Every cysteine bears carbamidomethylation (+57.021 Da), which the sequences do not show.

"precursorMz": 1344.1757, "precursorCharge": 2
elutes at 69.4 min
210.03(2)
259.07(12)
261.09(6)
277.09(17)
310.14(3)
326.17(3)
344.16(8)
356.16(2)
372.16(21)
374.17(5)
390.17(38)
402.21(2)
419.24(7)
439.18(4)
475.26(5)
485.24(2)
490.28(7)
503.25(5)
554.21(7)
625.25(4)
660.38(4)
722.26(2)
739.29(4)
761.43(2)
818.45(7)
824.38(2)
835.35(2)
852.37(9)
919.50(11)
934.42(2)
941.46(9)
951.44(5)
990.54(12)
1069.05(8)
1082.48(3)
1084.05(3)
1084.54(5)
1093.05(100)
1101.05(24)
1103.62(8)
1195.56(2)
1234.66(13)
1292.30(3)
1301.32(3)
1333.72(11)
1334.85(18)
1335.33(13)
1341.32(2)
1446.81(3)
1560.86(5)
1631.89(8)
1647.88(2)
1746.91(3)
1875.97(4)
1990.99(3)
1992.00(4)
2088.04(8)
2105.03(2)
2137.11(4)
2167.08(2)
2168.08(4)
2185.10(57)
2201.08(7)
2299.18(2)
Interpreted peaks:
m/z 419.24: y3
m/z 490.28: y4
m/z 660.38: y6
m/z 761.43: y7
m/z 818.45: y8
m/z 919.50: y9
m/z 990.54: y10
m/z 1103.62: y11
m/z 1234.66: y12
m/z 1333.72: y13
m/z 1446.81: y14
m/z 1560.86: y15
m/z 1631.89: y16
m/z 1746.91: y17
m/z 1875.97: y18
m/z 1990.99: y19
m/z 2088.04: y20
m/z 2185.10: y21
m/z 1093.05: y21 2+
m/z 277.09: b2
m/z 390.17: b3
m/z 503.25: b4
m/z 402.21: y3-NH3
m/z 2167.08: y21-H2O
m/z 2168.08: y21-NH3
m/z 1084.05: y21-H2O 2+
m/z 1084.54: y21-NH3 2+
m/z 259.07: b2-H2O
m/z 326.17: b3-CH4SO
m/z 372.16: b3-H2O
m/z 485.24: b4-H2O
m/z 475.26: a4
m/z 310.14: internal PPD
m/z 439.18: internal PPDE
m/z 554.21: internal PPDED
m/z 625.25: internal PPDEDA
m/z 1992.00: y19 iso1
Possible sequences:
  EM[+15.9949]LLPPDEDANIVMLATGTGIAPFR: high
Modified residues: oxidation on M2
Precursor error: +0.8 ppm
Share of listed intensity explained: 73%
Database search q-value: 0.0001
Protein: Ferredoxin--NADP reductase (petH, Q55318)
Organism: Synechocystis sp.
Measured neutral mass: 2686.337 Da

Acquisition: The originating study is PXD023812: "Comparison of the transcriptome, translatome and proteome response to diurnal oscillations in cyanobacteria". Source organism: Synechocystis sp. PCC 6803 substr. GT-I. Experimental condition: strain: PCC 6803 substrain GT-I; material: cells; medium: BG-11; setting: turbidostat photobioreactor, artificial day-night light regime, 7% CO2. Protein cleavage by trypsin. Acquisition: HCD on Q Exactive HF.